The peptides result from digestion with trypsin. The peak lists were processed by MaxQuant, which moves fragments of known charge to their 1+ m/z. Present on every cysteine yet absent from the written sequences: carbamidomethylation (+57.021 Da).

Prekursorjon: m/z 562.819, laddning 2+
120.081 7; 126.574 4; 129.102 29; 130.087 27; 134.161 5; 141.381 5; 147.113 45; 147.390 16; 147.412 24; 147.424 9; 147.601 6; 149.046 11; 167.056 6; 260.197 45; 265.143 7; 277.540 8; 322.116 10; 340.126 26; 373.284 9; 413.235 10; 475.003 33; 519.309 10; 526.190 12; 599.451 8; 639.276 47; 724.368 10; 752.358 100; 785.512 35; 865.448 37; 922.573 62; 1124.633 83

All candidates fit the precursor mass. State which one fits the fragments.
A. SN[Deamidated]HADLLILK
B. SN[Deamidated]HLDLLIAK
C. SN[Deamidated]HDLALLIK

A. Series b and y, matched ions: 12 for A, 5 for B and 10 for C.

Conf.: 98%
Ion assignments:
147.113,y1
260.197,y2
373.284,y3
599.451,y5
785.512,y7
922.573,y8
519.309,y9++
340.126,b3
526.190,b5
639.276,b6
752.358,b7
865.448,b8
129.102,y1-H2O
130.087,y1-NH3
322.116,b3-H2O
724.368,a7
1124.633,precursor